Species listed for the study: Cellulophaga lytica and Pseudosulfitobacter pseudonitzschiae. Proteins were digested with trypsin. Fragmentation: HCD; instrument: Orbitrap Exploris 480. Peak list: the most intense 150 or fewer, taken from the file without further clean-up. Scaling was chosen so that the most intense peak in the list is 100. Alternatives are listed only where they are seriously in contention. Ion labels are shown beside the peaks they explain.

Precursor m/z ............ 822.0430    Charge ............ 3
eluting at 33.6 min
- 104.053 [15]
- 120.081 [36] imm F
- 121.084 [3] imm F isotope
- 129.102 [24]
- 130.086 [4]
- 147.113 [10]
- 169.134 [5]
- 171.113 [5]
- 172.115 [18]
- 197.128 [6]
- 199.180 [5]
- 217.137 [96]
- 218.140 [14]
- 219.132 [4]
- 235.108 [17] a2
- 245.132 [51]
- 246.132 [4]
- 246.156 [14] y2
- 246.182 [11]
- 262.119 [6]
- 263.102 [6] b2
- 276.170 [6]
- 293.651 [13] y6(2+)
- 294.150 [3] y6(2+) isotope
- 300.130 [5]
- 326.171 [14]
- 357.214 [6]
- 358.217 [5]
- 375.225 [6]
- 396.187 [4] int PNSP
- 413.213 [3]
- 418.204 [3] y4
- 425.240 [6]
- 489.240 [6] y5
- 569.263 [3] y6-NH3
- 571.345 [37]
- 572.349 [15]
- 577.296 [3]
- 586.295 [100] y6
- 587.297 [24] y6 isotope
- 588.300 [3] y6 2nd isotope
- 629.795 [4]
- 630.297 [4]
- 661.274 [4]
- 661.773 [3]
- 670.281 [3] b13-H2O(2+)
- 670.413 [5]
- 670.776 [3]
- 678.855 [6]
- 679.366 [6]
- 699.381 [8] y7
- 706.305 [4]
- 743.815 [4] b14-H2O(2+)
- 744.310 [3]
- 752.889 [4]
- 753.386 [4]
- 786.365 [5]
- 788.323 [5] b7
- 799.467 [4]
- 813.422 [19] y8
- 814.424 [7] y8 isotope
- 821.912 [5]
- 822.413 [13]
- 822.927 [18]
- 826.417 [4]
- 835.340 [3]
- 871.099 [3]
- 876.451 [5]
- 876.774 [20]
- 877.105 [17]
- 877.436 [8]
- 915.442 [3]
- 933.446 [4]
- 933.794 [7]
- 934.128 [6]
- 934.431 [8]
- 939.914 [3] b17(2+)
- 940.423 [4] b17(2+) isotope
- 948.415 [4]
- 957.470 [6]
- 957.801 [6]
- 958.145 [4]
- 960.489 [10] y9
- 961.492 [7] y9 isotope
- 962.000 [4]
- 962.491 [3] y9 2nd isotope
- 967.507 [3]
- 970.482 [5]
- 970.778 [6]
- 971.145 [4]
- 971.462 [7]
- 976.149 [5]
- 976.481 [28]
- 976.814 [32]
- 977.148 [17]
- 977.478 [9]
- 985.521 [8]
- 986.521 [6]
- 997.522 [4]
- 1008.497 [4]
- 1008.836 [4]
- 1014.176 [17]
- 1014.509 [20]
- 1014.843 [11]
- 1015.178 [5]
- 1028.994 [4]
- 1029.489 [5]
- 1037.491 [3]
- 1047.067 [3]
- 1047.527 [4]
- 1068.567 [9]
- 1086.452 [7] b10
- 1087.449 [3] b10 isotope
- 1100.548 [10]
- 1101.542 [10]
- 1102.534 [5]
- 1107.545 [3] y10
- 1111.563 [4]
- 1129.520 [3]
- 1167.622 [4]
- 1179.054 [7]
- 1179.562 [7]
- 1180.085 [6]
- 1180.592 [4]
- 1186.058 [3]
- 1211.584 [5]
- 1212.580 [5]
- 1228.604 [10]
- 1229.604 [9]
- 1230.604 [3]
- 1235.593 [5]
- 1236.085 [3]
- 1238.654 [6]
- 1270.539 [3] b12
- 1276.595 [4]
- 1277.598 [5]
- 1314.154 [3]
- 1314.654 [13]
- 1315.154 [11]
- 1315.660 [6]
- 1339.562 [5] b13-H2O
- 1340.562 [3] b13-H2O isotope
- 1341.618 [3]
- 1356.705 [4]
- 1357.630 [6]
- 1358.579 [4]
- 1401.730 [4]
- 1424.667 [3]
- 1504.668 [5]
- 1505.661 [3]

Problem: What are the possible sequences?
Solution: DFEGTTHPNSPSSFFNIPAGDAR (high, 99%)
Further peaks fit a co-eluting peptide: MLIGAGNPGDHEVAGTLFFKQDGEEVPVEVK, charge 4, m/z 821.67; its peaks: y1 147.113, b2 245.132, y2 246.182, b3 358.217, y3 375.225, y5 571.345, y6 670.413, y9 985.521, y10 1100.548, y11 1228.604, y12 1356.705